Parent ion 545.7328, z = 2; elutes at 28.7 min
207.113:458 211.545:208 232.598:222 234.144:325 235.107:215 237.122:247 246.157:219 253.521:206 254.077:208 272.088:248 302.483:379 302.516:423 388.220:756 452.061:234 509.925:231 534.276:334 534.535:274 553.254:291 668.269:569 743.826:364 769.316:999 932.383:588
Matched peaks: y4 (553.254), y5 (668.269), y6 (769.316), y7 (932.383)
Matches:
- GTYTDC(cys)AIK (confidence 85%)
Monoisotopic mass: 1089.4471 Da
Explained intensity: 31%
Bond coverage: 4 of 8
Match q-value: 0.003
Taxon: Homo sapiens
Neutral mass: 1089.451 Da

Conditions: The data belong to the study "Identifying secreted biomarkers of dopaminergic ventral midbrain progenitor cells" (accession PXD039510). Material from Homo sapiens was analysed. Day 17 low-protein (0.2% N2) culture supernatant: urea denaturation, DTT/IAA, ethanol precipitation, trypsin digestion, iRT peptides; vesicles enriched by ultracentrifugation. Label-free DDA/DIA on Q Exactive HF-X. Conditions of this sample: method: label-free LC-MS/MS, Q Exactive HF-X. Protein cleavage by trypsin. The data were collected using HCD fragmentation.